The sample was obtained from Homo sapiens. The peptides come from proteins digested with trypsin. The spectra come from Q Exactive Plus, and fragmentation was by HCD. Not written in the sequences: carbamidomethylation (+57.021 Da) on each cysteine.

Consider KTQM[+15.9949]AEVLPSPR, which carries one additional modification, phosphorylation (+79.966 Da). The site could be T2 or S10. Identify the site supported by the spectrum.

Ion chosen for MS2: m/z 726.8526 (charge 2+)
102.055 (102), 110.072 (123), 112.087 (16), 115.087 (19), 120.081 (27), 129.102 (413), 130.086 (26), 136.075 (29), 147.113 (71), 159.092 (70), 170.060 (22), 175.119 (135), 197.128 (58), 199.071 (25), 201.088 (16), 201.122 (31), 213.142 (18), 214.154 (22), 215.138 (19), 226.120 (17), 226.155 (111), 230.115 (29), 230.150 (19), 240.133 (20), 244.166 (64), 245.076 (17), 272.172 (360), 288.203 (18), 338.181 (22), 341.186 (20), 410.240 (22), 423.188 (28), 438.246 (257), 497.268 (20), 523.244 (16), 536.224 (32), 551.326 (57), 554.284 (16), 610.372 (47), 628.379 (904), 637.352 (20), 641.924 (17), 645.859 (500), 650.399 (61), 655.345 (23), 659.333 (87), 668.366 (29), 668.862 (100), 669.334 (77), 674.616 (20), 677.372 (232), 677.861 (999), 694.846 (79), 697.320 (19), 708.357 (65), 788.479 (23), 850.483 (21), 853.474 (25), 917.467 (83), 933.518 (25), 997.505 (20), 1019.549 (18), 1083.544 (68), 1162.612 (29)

The position is S10, as in KTQM[+15.9949]AEVLPS[+79.9663]PR. The ion evidence from b2 at 230.150 and y4 at 536.224 matches a modified S10 and not a modification on T2.

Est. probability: 0.99
Interpreted peaks: 175.119 y1 | 272.172 y2 | 536.224 y4 | 230.150 b2 | 438.246 y4-H3PO4 | 551.326 y5-H3PO4 | 650.399 y6-H3PO4 | 850.483 y8-H3PO4 | 341.186 b3-NH3 | 853.474 b8-CH4SO | 997.505 b9-NH3 | 1083.544 b10-H3PO4 | 677.861 p-H3PO4++ | 694.846 p-CH4SO++ | 102.055 imm(E) | 112.087 imm(R-NH3)